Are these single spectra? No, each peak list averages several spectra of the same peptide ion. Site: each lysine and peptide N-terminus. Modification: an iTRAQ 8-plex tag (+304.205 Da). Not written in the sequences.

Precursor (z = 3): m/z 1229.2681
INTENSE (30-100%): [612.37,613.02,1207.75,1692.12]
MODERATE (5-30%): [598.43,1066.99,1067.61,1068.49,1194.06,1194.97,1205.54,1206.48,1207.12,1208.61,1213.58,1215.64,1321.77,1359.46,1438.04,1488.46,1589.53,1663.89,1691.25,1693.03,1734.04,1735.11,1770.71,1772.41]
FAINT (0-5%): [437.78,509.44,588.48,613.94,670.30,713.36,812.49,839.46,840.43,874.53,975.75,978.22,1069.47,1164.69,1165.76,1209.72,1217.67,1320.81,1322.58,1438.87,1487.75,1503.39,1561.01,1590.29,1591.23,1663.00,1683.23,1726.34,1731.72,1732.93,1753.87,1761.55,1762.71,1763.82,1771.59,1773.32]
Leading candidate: GFGFVTMSTAAEVEAAAQQFN[Deamidated]GYEFEGRPLR
ID confidence: high
Modifications: deamidation on N21 | Molecular formula: C158[13C]7H245N42[15N]O51S | Calculated monoisotopic mass: 3684.7826 Da | Protein match: 29 kDa ribonucleoprotein, chloroplastic (CP29A, Q43349) | Position in protein: 141-171 | Order taken from the database: T6-E14, A15-N21, G22-E24, F25-E26, G27-R31
Matched peaks: y7(2+) at 437.78, b2 at 509.44, y5 at 598.43, y10(2+) at 612.37, b4 at 713.36, b5 at 812.49, y7 at 874.53, y17(2+) at 978.22, y10-H2O at 1205.54, y10-H2O iso1 at 1206.48, y26(2+) at 1438.04, y28(2+) at 1561.01, y29(2+) at 1589.53, y30(2+) at 1663.00, b29-NH3(2+) or b29-H2O(2+) at 1691.25, b14 at 1731.72

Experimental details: The sample derives from Arabidopsis thaliana. Method used for fragmentation: CID. Expect fragment mass errors of up to 0.5 m/z.